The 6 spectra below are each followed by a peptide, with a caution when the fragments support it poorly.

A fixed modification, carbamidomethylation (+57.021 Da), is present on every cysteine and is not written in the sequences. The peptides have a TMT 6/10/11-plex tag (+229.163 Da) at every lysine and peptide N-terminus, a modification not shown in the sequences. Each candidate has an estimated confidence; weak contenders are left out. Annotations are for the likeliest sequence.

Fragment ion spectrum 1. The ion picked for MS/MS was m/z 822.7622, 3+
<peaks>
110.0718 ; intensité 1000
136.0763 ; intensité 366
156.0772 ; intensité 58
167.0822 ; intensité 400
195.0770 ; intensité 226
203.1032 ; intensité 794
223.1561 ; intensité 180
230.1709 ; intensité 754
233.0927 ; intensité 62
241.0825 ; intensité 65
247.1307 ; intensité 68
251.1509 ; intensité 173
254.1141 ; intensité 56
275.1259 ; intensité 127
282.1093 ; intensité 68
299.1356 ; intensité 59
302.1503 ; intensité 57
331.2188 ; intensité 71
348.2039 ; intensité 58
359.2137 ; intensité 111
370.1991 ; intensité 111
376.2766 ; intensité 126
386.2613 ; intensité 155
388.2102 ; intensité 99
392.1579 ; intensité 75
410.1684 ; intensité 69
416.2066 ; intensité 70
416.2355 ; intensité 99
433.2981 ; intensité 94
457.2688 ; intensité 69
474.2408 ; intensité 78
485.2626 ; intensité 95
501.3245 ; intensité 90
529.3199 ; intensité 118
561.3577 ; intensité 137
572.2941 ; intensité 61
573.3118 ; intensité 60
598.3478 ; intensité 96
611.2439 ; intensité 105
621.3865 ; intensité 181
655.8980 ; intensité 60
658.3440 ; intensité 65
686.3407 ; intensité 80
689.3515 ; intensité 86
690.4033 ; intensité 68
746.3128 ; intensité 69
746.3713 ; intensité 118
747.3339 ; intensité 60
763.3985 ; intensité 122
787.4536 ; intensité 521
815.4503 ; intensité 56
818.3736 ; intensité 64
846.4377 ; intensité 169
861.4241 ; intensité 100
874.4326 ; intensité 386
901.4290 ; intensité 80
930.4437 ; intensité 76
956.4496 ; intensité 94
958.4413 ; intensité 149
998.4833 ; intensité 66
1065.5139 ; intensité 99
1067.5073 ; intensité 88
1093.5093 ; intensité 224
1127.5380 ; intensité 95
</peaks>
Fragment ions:
376.2766 → y1 +K
433.2981 → y2 +G
561.3577 → y4 +GA
690.4033 → y5 +E
787.4536 → y6 +P
621.3865 → y8^2 +PK
359.2137 → b1 +E
416.2355 → b2 +G
529.3199 → b3 +L
689.3515 → b4 +C
746.3713 → b5 +G
874.4326 → b6 +Q
655.8980 → y9-H3PO4^2
1127.5380 → b9-H3PO4
331.2188 → a1
501.3245 → a3
846.4377 → a6
230.1709 → cleaved tag
Call: EGLCGQPSS[+79.9663]PKPEGAGK (very likely); else EGLCGQPS[+79.9663]SPKPEGAGK (long shot)
The peaks do not settle the modification site.

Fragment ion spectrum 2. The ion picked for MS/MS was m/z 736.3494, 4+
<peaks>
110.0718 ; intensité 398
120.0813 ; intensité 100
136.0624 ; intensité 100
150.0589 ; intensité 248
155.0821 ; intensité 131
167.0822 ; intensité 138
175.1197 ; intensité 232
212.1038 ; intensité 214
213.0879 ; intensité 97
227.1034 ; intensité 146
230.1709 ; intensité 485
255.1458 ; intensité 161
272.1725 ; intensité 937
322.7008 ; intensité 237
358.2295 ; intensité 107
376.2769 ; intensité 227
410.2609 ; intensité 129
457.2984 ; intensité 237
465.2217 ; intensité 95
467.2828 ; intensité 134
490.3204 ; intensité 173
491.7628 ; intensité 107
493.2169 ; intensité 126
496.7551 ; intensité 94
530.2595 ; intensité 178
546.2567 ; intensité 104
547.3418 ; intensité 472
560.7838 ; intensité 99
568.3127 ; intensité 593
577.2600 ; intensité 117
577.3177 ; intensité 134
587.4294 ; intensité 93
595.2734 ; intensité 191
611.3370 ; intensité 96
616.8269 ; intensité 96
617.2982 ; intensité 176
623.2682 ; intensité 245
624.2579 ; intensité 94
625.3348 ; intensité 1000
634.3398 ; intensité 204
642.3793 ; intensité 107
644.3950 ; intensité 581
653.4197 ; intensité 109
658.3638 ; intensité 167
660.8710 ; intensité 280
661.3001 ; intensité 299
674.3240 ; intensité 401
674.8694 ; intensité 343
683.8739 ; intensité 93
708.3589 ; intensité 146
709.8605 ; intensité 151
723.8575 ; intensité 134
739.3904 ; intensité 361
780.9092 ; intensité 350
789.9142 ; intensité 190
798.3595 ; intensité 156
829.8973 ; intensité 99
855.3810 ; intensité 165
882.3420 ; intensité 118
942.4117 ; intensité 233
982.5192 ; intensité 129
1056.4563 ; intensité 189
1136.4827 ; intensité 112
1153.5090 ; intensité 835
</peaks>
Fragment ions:
175.1197 → y1 +R
272.1725 → y2 +P
530.2595 → y4 +EE
661.3001 → y5 +M
798.3595 → y6 +H
855.3810 → y7 +G
942.4117 → y8 +S
1056.4563 → y9 +N
1153.5090 → y10 +P
577.2600 → y10^2
587.4294 → b1 +K
617.2982 → b6^2
674.3240 → b7^2 +N
723.8575 → b8^2 +V
255.1458 → y2-NH3
1136.4827 → y10-NH3
410.2609 → b3-H3PO4^2
467.2828 → b4-H3PO4^2
568.3127 → b6-H3PO4^2
625.3348 → b7-H3PO4^2
674.8694 → b8-H3PO4^2
739.3904 → b9-H3PO4^2
789.9142 → b10-H3PO4^2
829.8973 → b10-H2O^2
212.1038 → internal PN
227.1034 → internal EP
493.2169 → internal PNSGH
624.2579 → internal PNSGHM
110.0718 → immonium H
230.1709 → cleaved tag
Call: KYS[+79.9663]NSDNVETIPNSGHMEEPR (near certain)

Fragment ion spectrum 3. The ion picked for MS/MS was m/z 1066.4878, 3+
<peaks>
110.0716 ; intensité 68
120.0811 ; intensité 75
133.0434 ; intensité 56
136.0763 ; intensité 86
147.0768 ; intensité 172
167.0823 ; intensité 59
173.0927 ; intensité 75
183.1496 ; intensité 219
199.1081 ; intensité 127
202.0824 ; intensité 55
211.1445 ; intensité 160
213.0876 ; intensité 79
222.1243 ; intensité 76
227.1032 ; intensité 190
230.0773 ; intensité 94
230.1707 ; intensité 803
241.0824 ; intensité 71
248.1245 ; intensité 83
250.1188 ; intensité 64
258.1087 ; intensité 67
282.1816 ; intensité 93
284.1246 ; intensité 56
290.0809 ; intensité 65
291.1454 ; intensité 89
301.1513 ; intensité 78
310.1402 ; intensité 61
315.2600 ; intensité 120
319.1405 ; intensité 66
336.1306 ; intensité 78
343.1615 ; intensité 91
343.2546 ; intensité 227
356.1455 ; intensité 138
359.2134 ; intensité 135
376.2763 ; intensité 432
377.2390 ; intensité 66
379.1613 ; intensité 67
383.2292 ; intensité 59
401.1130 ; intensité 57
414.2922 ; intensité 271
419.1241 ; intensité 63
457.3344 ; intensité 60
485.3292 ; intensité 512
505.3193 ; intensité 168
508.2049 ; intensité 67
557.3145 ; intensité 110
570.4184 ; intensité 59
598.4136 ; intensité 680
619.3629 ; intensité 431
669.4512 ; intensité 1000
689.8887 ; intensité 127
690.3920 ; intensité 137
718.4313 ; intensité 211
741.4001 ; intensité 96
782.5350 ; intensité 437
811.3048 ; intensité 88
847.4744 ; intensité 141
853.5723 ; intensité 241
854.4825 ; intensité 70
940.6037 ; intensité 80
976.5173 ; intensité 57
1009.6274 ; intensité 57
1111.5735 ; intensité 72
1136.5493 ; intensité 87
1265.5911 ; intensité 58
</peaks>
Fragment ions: none
Call: no reliable match

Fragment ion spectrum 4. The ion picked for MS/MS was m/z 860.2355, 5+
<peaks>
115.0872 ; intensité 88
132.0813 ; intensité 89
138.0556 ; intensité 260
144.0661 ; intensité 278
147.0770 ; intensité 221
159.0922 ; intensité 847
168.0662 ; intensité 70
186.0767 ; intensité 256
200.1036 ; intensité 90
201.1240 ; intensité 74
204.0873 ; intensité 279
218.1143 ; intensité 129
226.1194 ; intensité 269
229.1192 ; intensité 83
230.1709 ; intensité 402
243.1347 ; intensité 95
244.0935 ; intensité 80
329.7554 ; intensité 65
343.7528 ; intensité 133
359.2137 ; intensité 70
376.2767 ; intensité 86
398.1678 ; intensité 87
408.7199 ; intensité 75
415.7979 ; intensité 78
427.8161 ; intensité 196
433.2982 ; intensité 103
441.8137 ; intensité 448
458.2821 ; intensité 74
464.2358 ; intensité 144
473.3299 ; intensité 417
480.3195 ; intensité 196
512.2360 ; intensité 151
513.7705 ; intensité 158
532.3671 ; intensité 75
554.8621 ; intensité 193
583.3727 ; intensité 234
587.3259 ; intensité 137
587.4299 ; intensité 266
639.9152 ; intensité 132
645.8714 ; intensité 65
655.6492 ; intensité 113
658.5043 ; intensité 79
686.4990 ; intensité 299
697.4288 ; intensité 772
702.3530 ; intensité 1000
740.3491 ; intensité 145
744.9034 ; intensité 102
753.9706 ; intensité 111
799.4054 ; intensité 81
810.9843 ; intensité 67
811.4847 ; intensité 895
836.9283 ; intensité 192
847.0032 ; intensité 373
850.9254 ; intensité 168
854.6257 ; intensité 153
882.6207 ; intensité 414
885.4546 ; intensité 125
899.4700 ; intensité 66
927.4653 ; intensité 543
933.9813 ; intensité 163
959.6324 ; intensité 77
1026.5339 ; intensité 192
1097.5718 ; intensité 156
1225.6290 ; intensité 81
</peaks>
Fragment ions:
376.2767 → y1 +K
473.3299 → y2 +P
415.7979 → y3^2 +K
959.6324 → y4 +E
480.3195 → y4^2
645.8714 → y7^2 +SED
587.4299 → b1 +K
686.4990 → b2 +V
343.7528 → b2^2
882.6207 → b4 +PV
441.8137 → b4^2
554.8621 → b6^2 +PE
583.3727 → b7^2 +G
639.9152 → b8^2 +L
697.4288 → b9^2 +D
753.9706 → b10^2 +L
811.4847 → b11^2 +D
847.0032 → b12^2 +A
744.9034 → y9-H3PO4^2
433.2982 → b4-NH3^2
658.5043 → a2
854.6257 → a4
201.1240 → internal LD-CO
229.1192 → internal LD
244.0935 → internal NE
512.2360 → internal PEGLD
159.0922 → immonium W
230.1709 → cleaved tag
Call: KVPVPEGLDLDAWINEPPS[+79.9663]DS[+79.9663]ESEDEKPK (likely); else KVPVPEGLDLDAWINEPPS[+79.9663]DSES[+79.9663]EDEKPK (long shot); else KVPVPEGLDLDAWINEPPSDS[+79.9663]ES[+79.9663]EDEKPK (long shot)
The peaks do not settle the modification site.

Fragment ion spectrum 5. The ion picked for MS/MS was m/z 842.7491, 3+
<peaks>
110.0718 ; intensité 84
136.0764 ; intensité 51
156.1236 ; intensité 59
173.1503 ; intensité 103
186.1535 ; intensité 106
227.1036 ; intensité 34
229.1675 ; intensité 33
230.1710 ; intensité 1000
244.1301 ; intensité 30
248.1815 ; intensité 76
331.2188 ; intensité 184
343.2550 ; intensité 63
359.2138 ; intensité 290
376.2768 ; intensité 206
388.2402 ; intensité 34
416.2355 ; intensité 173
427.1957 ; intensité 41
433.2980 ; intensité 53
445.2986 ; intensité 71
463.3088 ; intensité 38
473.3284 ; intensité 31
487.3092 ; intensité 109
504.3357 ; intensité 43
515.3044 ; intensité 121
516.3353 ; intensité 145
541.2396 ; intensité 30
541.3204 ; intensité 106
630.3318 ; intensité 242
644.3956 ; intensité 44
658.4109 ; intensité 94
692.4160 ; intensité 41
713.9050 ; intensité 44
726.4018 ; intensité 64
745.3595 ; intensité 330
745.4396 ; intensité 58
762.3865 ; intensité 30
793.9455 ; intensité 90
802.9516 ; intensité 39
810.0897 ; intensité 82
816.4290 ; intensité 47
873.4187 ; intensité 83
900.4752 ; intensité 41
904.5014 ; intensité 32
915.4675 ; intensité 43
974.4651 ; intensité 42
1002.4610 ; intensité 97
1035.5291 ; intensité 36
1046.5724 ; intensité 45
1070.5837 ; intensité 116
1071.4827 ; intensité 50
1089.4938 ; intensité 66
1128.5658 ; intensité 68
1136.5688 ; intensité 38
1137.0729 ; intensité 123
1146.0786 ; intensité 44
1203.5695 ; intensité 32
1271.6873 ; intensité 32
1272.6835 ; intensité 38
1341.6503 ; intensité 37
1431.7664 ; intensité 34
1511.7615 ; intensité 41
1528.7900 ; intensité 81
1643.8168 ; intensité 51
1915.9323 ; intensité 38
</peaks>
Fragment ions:
376.2768 → y1 +K
359.2138 → b1 +E
416.2355 → b2 +G
515.3044 → b3 +V
630.3318 → b4 +D
745.3595 → b5 +D
873.4187 → b6 +Q
1002.4610 → b7 +E
1089.4938 → b8 +S
445.2986 → y2-H3PO4
516.3353 → y3-H3PO4
644.3956 → y4-H3PO4
1070.5837 → y8-H3PO4
713.9050 → y11-H3PO4^2
1035.5291 → y17-H3PO4^2
1341.6503 → b10-NH3
331.2188 → a1
388.2402 → a2
487.3092 → a3
974.4651 → a7
810.0897 → precursor-H3PO4^3
427.1957 → internal PSNQ
230.1710 → cleaved tag
Call: EGVDDQESLRPSNQQAS[+79.9663]K (likely); else EGVDDQESLRPS[+79.9663]NQQASK (long shot)
The peaks do not settle the modification site.

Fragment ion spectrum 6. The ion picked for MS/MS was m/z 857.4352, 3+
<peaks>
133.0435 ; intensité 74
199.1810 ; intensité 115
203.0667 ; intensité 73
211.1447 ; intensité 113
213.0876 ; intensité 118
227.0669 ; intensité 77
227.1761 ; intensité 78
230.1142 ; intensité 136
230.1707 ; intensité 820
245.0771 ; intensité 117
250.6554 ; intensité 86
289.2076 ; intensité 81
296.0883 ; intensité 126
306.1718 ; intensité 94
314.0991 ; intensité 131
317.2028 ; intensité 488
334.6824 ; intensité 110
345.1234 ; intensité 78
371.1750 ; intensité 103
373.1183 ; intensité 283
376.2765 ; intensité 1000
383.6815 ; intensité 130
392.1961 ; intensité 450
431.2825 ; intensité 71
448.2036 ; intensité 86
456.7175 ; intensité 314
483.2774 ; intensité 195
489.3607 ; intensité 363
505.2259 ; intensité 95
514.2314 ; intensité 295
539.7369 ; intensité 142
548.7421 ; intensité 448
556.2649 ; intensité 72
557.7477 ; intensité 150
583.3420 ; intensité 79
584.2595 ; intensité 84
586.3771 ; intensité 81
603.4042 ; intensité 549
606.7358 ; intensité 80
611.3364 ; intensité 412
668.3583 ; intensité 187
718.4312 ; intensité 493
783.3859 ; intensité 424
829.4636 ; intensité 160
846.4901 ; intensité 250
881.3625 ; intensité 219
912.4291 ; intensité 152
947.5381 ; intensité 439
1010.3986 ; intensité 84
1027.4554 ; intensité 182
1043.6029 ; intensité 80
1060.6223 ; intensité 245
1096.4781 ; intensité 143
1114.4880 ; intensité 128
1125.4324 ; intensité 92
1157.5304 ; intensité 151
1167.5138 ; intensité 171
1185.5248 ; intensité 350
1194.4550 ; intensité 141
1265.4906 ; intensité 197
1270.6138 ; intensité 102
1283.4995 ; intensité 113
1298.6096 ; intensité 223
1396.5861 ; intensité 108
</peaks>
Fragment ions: none
Call: unknown

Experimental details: Sampled organism(s): Mus musculus. The study examines signaling changes underlying beta-cell dysfunction in obese diabetic db/db mice and their recovery toward a normal phenotype when moved from a hyperglycemic to a euglycemic environment. Pancreatic islets from db/db and wild-type mice were profiled by TMT-based quantitative phosphoproteomics and sialylated N-glycopeptide proteomics.